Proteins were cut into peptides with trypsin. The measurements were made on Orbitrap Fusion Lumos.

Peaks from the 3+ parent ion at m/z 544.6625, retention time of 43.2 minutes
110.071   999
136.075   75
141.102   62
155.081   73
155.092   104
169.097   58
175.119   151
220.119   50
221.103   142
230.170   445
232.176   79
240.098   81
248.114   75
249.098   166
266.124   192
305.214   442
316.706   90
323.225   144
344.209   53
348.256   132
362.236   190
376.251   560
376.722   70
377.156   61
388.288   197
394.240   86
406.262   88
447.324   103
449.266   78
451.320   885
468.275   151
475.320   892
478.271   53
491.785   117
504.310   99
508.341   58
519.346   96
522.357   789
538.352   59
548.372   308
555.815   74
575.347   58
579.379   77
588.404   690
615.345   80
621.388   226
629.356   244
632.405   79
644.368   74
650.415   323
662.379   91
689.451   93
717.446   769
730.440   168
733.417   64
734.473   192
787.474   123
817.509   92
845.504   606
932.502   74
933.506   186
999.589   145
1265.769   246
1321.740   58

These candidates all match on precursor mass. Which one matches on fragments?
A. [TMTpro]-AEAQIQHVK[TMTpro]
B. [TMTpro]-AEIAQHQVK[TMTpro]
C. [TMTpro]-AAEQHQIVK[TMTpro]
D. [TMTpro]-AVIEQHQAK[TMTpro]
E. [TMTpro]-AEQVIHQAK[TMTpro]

Option D.

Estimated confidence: high, 99%
Ion assignments: Imm-H 110.071 | b2 475.320 | y1 451.320 | y2 522.357 | b4 717.446 | b3 588.404 | b5 845.504 | b1 376.251 | intact tag 305.214 | y3 650.415 | internal QH 266.124 | a1 348.256 | y4 787.474 | b6 2+ 491.785 | a2 447.324 | a4 689.451 | a5 817.509 | y4 2+ 394.240 | y3-H2O 632.405 | b7 2+ 555.815